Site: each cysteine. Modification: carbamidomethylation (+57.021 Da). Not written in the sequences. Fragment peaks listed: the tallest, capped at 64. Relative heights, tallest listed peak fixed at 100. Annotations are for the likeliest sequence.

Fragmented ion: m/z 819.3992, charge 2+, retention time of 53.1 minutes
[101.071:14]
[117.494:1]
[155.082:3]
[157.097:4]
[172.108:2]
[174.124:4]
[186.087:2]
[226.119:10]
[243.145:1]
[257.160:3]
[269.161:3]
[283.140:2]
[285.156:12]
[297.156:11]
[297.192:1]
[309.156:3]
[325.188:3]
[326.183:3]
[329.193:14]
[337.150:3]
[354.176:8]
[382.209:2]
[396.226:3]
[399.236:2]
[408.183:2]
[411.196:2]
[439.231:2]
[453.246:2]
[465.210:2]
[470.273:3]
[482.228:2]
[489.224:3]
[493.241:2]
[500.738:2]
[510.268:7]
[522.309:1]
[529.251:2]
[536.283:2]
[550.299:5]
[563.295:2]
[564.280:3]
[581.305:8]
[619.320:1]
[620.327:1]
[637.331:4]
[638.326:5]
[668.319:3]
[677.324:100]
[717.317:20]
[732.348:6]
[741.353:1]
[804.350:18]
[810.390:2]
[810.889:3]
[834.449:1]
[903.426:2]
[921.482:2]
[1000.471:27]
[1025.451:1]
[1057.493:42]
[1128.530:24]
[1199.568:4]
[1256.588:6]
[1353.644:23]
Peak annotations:
immonium Q: 101.071
int(PG): 155.082
b2: 157.097
int(GQ): 186.087
int(QP): 226.119
a3: 257.160
int(GQP): 283.140
b3: 285.156
int(PGAA): 297.156
int(AGPV): 325.188
y3: 329.193
int(QPGA): 354.176
b4: 382.209
b5: 439.231
y4: 489.224
b6-NH3: 493.241
y9(2+): 500.738
b6: 510.268
y10(2+): 529.251
b7-H2O: 563.295
b7-NH3: 564.280
b7: 581.305
b8: 638.326
y14-H2O(2+): 668.319
y14(2+): 677.324
y6: 717.317
y15-H2O(2+): 732.348
y15(2+): 741.353
y7: 804.350
parent-H2O(2+): 810.390
parent-NH3(2+): 810.889
b10: 834.449
y8: 903.426
b11: 921.482
y9: 1000.471
y10: 1057.493
y11: 1128.530
y12: 1199.568
y13: 1256.588
y14: 1353.644
Call: VGQPGAAGPVSPMCPGR, 0.99
Modified residues: only the fixed ones | Elemental formula: C68H112N22O21S2 | Calculated mass: 1636.7814 Da | Mass error: +1.5 ppm | Intensity explained: 88% | Bonds covered: 12 of 16 | Protein match: Alpha-2-HS-glycoprotein (Ahsg, P29699) | Protein positions: 323-339 | Organism: Mus musculus

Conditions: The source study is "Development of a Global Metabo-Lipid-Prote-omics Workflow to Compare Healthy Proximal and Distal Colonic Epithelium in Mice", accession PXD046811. Taxonomy: Mus musculus. The sample: genotype: wild type; health: healthy. The digesting enzyme was trypsin. Mass spectrometer: Q Exactive HF-X. Fragmentation method: HCD.